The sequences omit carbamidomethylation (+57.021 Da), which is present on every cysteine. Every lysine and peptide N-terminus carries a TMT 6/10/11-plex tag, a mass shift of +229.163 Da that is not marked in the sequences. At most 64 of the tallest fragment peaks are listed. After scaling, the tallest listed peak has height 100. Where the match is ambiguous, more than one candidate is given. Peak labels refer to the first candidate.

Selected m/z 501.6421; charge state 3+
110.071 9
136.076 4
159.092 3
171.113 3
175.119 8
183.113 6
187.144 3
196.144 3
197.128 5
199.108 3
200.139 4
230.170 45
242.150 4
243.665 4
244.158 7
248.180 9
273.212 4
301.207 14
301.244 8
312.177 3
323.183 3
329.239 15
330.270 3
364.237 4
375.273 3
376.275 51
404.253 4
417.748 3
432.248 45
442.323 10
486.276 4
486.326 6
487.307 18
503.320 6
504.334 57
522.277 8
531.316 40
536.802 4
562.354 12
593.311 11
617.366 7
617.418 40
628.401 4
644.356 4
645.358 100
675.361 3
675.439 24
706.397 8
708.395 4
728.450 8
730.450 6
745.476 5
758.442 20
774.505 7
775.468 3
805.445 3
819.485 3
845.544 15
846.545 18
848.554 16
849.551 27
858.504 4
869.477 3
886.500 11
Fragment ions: {"y1": 376.275, "y2": 504.334, "y3": 617.418, "y4": 745.476, "b1": 301.207, "b2": 432.248, "b3": 531.316, "b4": 645.358, "b5": 758.442, "b6": 886.500, "y2-H2O": 486.326, "y2-NH3": 487.307, "y2-NH3(2+)": 244.158, "y4-NH3": 728.450, "b6-NH3": 869.477, "a1": 273.212, "a2": 404.253, "a3": 503.320, "a4": 617.366, "a5": 730.450, "a6": 858.504, "internal LQ": 242.150, "whole tag": 230.170}
Peptide: AMVNLQIQK
ID confidence: 99%
Mods: only the fixed ones | Elemental formula: C61[13C]8H121N15[15N]2O17S | Matched intensity: 63% | Protein match: CDGSH iron-sulfur domain-containing protein 1 (Cisd1, Q91WS0) | Location: 43-51 | Taxon: Mus musculus | Measured neutral mass: 1501.904 Da

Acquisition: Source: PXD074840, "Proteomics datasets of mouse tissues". In terms of species, the sample is from Mus musculus. Recorded for this sample: strain: C57BL/6N; sex: male and female mixed in TMT set. The peptides result from digestion with trypsin. Instrument and fragmentation method: Orbitrap Exploris 240, HCD.